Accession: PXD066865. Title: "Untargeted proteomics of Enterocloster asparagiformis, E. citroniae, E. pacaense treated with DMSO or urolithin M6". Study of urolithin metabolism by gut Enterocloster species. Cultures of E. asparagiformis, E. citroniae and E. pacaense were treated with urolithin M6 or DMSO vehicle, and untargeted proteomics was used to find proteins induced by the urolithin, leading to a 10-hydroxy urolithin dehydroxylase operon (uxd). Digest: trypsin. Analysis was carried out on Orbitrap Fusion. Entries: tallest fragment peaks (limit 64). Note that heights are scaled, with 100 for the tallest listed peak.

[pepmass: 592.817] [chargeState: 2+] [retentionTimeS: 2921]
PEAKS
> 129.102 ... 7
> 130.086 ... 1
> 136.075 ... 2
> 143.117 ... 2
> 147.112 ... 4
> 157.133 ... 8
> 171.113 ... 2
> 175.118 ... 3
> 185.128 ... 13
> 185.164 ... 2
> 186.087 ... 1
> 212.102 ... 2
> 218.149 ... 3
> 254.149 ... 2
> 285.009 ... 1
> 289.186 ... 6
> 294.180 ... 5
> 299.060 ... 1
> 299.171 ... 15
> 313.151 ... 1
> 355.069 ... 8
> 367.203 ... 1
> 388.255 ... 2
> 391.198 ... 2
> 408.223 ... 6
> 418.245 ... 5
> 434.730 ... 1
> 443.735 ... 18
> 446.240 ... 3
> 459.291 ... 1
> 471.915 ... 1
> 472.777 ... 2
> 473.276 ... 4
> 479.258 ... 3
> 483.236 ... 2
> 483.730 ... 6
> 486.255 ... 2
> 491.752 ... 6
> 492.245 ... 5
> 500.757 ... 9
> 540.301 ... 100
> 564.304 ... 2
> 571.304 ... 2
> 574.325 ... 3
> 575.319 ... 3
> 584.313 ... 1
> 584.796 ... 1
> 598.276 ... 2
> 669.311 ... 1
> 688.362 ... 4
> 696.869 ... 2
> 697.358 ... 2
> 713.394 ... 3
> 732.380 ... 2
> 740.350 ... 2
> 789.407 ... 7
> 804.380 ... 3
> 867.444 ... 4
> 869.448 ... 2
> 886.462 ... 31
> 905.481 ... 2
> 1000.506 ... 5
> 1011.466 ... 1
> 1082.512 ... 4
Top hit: LANPTNDAVAAK (confidence 99%)
Modified residues: none
Molecular formula: C50H85N15O18
Calculated mass: 1183.6197 Da
Bonds covered: 10 of 11
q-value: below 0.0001
Precursor neutral mass: 1183.619 Da
Assigned peaks: [(147.112, "y1"), (218.149, "y2"), (289.186, "y3"), (388.255, "y4"), (459.291, "y5"), (574.325, "y6"), (688.362, "y7"), (789.407, "y8"), (886.462, "y9"), (443.735, "y9^2"), (1000.506, "y10"), (500.757, "y10^2"), (185.128, "b2"), (299.171, "b3"), (129.102, "y1-18"), (130.086, "y1-17"), (434.730, "y9-18^2"), (491.752, "y10-18^2"), (492.245, "y10-17^2"), (479.258, "b5-18"), (157.133, "a2"), (143.117, "internal AV-28"), (171.113, "internal AV"), (186.087, "internal AN"), (212.102, "internal NP"), (313.151, "internal NPT")]